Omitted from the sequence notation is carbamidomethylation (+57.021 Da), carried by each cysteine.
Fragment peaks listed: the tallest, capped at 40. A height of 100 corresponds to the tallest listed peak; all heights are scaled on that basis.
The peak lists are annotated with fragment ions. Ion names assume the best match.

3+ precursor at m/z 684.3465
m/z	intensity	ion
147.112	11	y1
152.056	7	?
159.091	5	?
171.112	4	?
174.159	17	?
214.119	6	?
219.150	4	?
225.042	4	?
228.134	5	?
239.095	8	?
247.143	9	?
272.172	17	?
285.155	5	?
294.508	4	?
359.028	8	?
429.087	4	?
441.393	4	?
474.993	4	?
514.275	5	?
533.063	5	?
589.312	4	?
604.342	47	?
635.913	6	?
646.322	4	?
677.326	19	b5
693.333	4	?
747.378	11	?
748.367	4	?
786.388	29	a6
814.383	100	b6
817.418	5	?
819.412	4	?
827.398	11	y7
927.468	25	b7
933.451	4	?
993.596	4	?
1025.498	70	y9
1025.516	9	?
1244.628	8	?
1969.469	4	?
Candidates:
1. ERIYN[+0.9840]HLVPTIDYSAMK, strong, 85%
Modifications: deamidation on N5
Chemical formula: C92H143N23O28S
Theoretical neutral mass: 2050.0194 Da
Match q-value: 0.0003
Protein match: Trifunctional enzyme subunit alpha, mitochondrial (ech-1.2, Q9GYT0)
Organism: Caenorhabditis elegans
Order taken from the database: E1-N5, P9-T10, I11-M16

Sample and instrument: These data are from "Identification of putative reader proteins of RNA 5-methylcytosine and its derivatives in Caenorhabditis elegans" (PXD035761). Organism(s): Caenorhabditis elegans. The sample: material: whole worm lysate, RNA bait pulldown; time: gravid adult; medium: NGM plates with E. coli HB101. Digestion enzyme: trypsin. Run on Q Exactive. The peak lists were processed by MaxQuant, which moves fragments of known charge to their 1+ m/z.